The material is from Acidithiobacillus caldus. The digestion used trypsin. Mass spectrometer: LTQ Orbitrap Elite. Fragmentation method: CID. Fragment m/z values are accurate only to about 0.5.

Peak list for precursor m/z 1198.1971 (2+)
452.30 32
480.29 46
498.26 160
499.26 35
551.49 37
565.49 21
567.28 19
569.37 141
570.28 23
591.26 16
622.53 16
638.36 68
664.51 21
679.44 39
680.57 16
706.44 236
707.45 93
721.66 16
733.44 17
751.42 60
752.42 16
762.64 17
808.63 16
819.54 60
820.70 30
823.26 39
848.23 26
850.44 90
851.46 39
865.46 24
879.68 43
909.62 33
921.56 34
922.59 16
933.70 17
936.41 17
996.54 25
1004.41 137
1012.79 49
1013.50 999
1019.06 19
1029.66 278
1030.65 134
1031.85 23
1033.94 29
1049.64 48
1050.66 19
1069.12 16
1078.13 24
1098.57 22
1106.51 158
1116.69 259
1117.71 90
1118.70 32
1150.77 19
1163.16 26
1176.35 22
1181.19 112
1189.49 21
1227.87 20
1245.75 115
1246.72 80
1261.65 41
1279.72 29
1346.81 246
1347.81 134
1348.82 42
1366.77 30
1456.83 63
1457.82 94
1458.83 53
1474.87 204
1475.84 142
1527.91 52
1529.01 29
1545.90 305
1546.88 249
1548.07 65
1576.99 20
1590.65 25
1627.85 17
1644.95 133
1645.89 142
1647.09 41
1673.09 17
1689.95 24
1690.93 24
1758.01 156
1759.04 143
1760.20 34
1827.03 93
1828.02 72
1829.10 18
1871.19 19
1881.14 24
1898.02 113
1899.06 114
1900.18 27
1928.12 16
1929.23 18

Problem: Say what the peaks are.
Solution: 1013.50: y19++; 1545.90: y14; 1029.66: y9; 1116.69: y10; 1546.88: y14 M+1; 1346.81: y12; 706.44: y6; 1474.87: y13; 498.26: y4; 1106.51: y21++; 1758.01: y16; 1759.04: y16 M+1; 1645.89: y15 M+1; 1475.84: y13 M+1; 569.37: y5; 1030.65: y9 M+1; 1347.81: y12 M+1; 1644.95: y15; 1245.75: y11; 1899.06: b19 M+1; 1898.02: b19; 1457.82: y13-NH3; 1827.03: b18; 707.45: y6 M+1; 1117.71: y10 M+1; 850.44: b9; 1246.72: y11 M+1; 1828.02: b18 M+1; 638.36: b7; 1456.83: y13-H2O; 751.42: b8; 819.54: y7; 1458.83: y13-NH3 M+1; 1527.91: y14-H2O; 1049.64: b11; 480.29: y4-H2O; 879.68: y16++; 1261.65: b13-H2O; 851.46: b9 M+1; 499.26: y4 M+1; 921.56: b10; 1366.77: b14; 820.70: y7 M+1; 1279.72: b13; 1529.01: y14-H2O M+1; 1689.95: b17; 1690.93: b17 M+1; 1881.14: b19-NH3; 570.28: y5 M+1; 1576.99: b16; 1050.66: b11 M+1; 733.44: b8-H2O; 922.59: b10 M+1; 752.42: b8 M+1

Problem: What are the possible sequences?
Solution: ALGEPGILVAQTESPLLHAPLIR, 99%

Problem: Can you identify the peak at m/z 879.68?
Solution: The annotation at m/z 879.68 is y16++, which stands for the last 16 residues (LVAQTESPLLHAPLIR), charge 2+.

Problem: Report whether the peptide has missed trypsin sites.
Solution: No missed cleavages.